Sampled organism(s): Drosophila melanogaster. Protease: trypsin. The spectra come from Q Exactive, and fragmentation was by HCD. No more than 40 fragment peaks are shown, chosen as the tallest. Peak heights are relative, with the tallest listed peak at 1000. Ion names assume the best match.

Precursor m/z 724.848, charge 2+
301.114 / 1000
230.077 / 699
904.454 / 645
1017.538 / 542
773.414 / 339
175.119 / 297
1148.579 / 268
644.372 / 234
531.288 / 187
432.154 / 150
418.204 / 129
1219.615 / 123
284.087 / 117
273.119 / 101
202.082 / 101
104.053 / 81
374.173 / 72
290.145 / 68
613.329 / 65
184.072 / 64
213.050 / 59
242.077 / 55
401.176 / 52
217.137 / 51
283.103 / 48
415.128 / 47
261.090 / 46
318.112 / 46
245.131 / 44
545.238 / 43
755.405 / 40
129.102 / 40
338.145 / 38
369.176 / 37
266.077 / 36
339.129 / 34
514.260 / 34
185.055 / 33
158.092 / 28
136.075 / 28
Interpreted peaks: y1 at 175.119 | y2 at 290.145 | y3 at 418.204 | y4 at 531.288 | y5 at 644.372 | y6 at 773.414 | y7 at 904.454 | y8 at 1017.538 | y9 at 1148.579 | y10 at 1219.615 | b2 at 230.077 | b3 at 301.114 | b4 at 432.154 | b5 at 545.238 | y1-NH3 at 158.092 | y3-NH3 at 401.176 | y4-NH3 at 514.260 | y6-H2O at 755.405 | b2-NH3 at 213.050 | b3-H2O at 283.103 | b3-NH3 at 284.087 | b4-NH3 at 415.128 | a2 at 202.082 | a3 at 273.119 | int(ML-CO) at 217.137 | int(ML) at 245.131 | int(ME) at 261.090 | int(DAM) at 318.112 | int(LME) at 374.173 | imm. M at 104.053
Rank 1: NDAMLMEILQDR - very strong
Theoretical neutral mass: 1447.6799 Da; Intensity explained: 93%; Bond coverage: 10 of 11; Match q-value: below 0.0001; Protein match: Nuclear migration protein nudC (Dmel\CG31251, Q8IN95); Position in protein: 6-17; Precursor neutral mass: 1447.681 Da; Order not shown by the fragments: N1-D2